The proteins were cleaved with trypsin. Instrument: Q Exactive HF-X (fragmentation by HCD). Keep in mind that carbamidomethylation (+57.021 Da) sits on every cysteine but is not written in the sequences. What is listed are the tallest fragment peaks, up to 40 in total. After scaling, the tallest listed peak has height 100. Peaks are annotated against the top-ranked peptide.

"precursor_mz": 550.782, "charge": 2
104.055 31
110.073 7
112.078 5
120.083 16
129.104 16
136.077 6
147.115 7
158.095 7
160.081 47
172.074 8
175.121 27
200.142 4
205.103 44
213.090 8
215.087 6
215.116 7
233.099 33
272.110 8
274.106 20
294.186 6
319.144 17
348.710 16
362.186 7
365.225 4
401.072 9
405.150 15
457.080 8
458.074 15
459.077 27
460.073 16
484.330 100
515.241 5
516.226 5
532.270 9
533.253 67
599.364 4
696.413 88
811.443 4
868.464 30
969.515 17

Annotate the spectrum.
y1 +R (175.121), y4 +PLV (484.330), y5 +D (599.364), y6 +P (696.413), y6^2 (348.710), y7 +D (811.443), y8 +G (868.464), y9 +T (969.515), b2 +MT (233.099), b4 +GD (405.150), y1-NH3 (158.095), b2-H2O (215.087), b3-H2O (272.110), a2 (205.103), internal DP (213.090), internal TGD (274.106), imm(M) (104.055)

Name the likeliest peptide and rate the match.
MTGDPDPLVR
P(correct): 99%

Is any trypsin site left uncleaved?
None.

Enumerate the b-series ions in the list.
b2 and b4.

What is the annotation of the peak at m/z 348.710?
Ion: y6^2. m/z: 348.710. Corresponds to the last 6 residues (PDPLVR), charge 2+.

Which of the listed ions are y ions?
y1, y4, y5, y6, y7, y8 and y9.